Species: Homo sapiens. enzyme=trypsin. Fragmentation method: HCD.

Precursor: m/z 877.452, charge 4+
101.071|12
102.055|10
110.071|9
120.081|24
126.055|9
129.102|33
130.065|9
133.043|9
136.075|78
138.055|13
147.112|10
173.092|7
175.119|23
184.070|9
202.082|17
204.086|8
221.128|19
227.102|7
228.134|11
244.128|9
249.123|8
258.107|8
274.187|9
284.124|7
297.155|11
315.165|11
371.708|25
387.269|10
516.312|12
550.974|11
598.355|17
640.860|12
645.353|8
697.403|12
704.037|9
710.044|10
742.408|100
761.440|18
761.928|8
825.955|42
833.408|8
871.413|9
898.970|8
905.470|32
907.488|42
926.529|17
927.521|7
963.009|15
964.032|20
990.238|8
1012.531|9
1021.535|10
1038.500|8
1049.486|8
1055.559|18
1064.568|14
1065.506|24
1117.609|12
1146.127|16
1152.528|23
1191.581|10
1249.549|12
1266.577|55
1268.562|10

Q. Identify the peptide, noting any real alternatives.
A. KVQEIKAEPGSLLQEYINSINSC(cam)YPEEIVR
P(correct): 99%
Other possibilities: none in contention

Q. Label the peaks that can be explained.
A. 101.07 is immonium Q | 102.06 is immonium E | 133.04 is immonium C(cam) | 136.08 is immonium Y | 175.12 is y1 | 184.07 is int NS-18 | 202.08 is int NS | 227.10 is int EP | 228.13 is int VQ | 258.11 is int QE | 274.19 is y2 | 284.12 is int EPG | 297.16 is int INS-18 | 315.17 is int INS | 371.71 is y6^2 | 387.27 is y3 | 516.31 is y4 | 550.97 is b15^3 | 598.36 is b5 | 640.86 is b12^2 | 645.35 is y5 | 697.40 is b13^2 | 710.04 is b19^3 | 742.41 is y6 | 761.44 is b14^2 | 825.96 is b15^2 | 898.97 is b16-17^2 | 905.47 is y7 | 907.49 is b16^2 | 926.53 is b8 | 964.03 is b17^2 | 1012.53 is b18-17^2 | 1055.56 is b19-18^2 | 1064.57 is b19^2 | 1065.51 is y8 | 1152.53 is y9 | 1249.55 is y10-17 | 1266.58 is y10

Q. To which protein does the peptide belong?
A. Sperm-associated antigen 6 (SPAG6, O75602), residues 458 to 487.

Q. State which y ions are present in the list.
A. y1, y2, y3, y4, y5, y6, y7, y8, y9 and y10.

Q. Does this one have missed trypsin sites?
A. Yes, 2: after K1 and K6.